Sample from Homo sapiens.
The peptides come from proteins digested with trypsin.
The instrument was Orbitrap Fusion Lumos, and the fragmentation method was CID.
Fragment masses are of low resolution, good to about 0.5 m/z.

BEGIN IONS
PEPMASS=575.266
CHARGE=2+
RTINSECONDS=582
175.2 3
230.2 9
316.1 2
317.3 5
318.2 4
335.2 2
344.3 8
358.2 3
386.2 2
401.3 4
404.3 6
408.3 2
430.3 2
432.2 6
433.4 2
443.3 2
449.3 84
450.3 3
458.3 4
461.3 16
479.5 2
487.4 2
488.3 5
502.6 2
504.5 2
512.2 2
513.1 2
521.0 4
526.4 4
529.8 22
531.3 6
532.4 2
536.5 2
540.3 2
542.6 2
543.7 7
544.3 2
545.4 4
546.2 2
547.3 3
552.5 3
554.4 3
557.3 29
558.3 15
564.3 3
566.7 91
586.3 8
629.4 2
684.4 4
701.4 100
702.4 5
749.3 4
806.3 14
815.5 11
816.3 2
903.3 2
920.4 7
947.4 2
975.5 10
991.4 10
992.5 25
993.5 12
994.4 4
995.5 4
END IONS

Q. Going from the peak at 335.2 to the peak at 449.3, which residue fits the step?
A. gap=114.1; residue=asparagine (N); residue mass=114.0

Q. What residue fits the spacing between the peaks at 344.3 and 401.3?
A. It works out to 57.0, which fits glycine (G) (residue mass 57.0).

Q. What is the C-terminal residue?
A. R, arginine.

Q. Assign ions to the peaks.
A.
  175.2 y(1) +R
  335.2 y(2) +C(+57.02)
  449.3 y(3) +N
  564.3 y(4) +D
  749.3 y(6) +GQ
  806.3 y(7) +G
  344.3 b(1) +(+229.16)-N
  401.3 b(2) +G
  458.3 b(3) +G
  586.3 b(4) +Q
  701.4 b(5) +D
  815.5 b(6) +N
  975.5 b(7) +C(+57.02)
  317.3 y(2)-H2O
  432.2 y(3)-NH3
  547.3 y(4)-NH3
  684.4 b(5)-NH3
  430.3 a(3)
  947.4 a(7)
  566.7 parent-H2O++
  433.4 y(3)-NH3 isotope
  450.3 y(3) isotope
  702.4 b(5) isotope
  816.3 b(6) isotope

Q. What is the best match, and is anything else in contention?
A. (+229.16)-NGGQDNC(+57.02)R
Chance of being right: 99%

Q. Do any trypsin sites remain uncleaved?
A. Missed cleavages: none.